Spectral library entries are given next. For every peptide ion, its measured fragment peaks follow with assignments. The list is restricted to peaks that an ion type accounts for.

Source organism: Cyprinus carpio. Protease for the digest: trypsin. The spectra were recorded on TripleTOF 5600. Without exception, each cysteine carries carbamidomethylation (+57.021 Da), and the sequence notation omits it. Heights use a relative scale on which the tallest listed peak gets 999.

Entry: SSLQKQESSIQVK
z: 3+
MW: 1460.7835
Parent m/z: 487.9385
[129.102, 745] y1-18 | [175.074, 508] b2 | [270.146, 660] b3-18 | [357.219, 406] y3-17 | [374.244, 406] y3 | [523.800, 746] y9^2
[574.352, 973] y5 | [578.828, 801] y10-18^2 | [579.307, 474] y10-17^2 | [587.827, 508] y10^2 | [644.360, 728] y11^2 | [661.387, 959] y6
[772.437, 353] y7-18 | [790.438, 999] y7 | [901.448, 644] y8-17 | [918.495, 666] y8 | [1046.592, 481] y9
Certainty: 90%

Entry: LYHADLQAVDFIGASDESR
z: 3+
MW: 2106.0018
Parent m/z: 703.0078
[120.080, 162] imm F | [262.156, 53] y2 | [391.194, 67] y3 | [414.216, 49] b3 | [456.732, 47] b8^2 | [593.250, 172] y5
[600.282, 105] b5 | [664.288, 95] y6 | [713.359, 68] b6 | [721.314, 999] y7 | [834.401, 153] y8 | [841.413, 132] b7
[912.457, 96] b8 | [1011.515, 52] b9 | [1096.490, 173] y10 | [1126.548, 228] b10 | [1273.602, 102] b11
Certainty: 99%

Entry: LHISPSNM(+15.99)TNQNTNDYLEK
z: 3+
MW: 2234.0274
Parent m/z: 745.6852
[147.113, 250] y1 | [251.149, 999] b2 | [258.144, 432] y2-18 | [364.233, 610] b3 | [389.238, 189] y3 | [451.274, 243] b4
[635.348, 344] b6 | [749.391, 987] b7 | [781.387, 307] y6 | [844.372, 243] y14^2 | [979.443, 189] y8-17 | [996.474, 837] y8
[1107.497, 545] y9-17
Certainty: 99%